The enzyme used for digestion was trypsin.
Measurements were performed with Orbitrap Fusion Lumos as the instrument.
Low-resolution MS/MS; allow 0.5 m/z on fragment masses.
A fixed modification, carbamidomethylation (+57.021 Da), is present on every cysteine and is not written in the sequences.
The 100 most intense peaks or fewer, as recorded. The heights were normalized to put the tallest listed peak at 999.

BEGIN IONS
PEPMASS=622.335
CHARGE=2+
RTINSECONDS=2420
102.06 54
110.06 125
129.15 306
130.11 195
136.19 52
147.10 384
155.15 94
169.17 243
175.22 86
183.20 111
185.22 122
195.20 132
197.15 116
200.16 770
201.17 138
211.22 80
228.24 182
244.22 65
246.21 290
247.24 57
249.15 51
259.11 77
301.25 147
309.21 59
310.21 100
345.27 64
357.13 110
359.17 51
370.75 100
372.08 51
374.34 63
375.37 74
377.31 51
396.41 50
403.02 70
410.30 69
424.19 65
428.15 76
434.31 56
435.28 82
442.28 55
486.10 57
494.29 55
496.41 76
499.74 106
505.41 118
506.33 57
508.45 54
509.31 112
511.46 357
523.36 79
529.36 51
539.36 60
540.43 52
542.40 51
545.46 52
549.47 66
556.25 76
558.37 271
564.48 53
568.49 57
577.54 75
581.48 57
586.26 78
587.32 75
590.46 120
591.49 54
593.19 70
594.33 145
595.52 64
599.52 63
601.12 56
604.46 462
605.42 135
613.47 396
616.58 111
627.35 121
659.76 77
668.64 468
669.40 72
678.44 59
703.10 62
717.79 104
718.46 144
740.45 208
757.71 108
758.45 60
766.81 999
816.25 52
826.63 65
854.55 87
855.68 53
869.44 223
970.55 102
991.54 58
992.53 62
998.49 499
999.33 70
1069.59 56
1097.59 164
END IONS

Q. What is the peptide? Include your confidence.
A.
  ARAEQALEEVK (99%)

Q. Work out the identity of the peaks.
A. 129.15 y1-H2O, 147.10 y1, 200.16 a2, 211.22 b2-NH3, 228.24 b2 or y2-H2O, 246.21 y2, 309.21 y5^2+, 370.75 b7^2+, 375.37 y3, 410.30 b4-H2O, 435.28 b8^2+, 499.74 b9^2+ or y9-H2O^2+, 539.36 b5-NH3, 556.25 b5, 613.47 parent-H2O^2+, 627.35 b6, 740.45 b7, 869.44 b8, 970.55 a9, 998.49 b9, 999.33 b9 M+1, 1069.59 a10, 1097.59 b10

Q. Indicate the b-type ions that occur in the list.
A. b5, b6, b7, b8, b9 and b10.

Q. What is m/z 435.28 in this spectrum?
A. The peak at m/z 435.28 is the ion b8^2+, which here means the first 8 residues (ARAEQALE), charge 2+.

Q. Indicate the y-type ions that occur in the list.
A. y1, y2, y3 and y5.